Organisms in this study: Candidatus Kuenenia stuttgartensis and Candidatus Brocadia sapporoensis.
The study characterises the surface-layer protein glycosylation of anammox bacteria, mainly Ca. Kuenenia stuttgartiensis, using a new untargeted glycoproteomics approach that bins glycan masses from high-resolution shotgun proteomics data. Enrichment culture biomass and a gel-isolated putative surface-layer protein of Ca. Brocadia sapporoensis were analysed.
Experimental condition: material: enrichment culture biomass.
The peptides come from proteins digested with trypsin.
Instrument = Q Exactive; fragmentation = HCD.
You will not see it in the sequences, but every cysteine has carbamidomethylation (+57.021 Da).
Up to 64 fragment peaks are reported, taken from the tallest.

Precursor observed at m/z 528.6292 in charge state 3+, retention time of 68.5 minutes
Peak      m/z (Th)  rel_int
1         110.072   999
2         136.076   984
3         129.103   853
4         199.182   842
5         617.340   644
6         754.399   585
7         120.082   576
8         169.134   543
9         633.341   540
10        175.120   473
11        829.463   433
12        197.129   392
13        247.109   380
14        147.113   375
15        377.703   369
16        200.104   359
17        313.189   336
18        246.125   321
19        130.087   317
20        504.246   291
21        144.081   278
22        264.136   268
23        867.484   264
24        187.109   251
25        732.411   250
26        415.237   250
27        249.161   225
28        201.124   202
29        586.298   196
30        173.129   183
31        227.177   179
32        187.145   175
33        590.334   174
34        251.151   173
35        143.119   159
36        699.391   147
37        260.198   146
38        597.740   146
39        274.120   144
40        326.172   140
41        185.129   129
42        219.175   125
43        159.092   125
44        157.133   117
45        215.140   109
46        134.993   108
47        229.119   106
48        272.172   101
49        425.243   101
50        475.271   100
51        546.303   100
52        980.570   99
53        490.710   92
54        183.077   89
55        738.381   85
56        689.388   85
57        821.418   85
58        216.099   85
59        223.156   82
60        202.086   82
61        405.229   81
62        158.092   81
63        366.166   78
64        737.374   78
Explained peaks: y1 +R at 175.120, y5 at 617.340, y6 +H at 754.399, y6(2+) at 377.703, y7 +L at 867.484, y8 +L at 980.570, y10(2+) +AQ at 590.334, y1-17 at 158.092, y6-17 at 737.374, y7-18(2+) at 425.243, y9-17(2+) at 546.303, b2-18 at 274.120, b5-18 at 586.298, b6-18 at 699.391, b8-18(2+) at 475.271, a2 at 264.136, internal-IAQ at 313.189, imm. H at 110.072, imm. Y at 136.076
Leading candidate: QYIAQLLHLNTNR
How sure: 0.99
Modifications: none
Elemental formula: C70H114N22O20
Monoisotopic mass: 1582.8580 Da
Precursor mass error: +4.9 ppm
Cleavages seen: 6 of 12
Taxon: Kuenenia stuttgartiensis
Observed mass: 1582.866 Da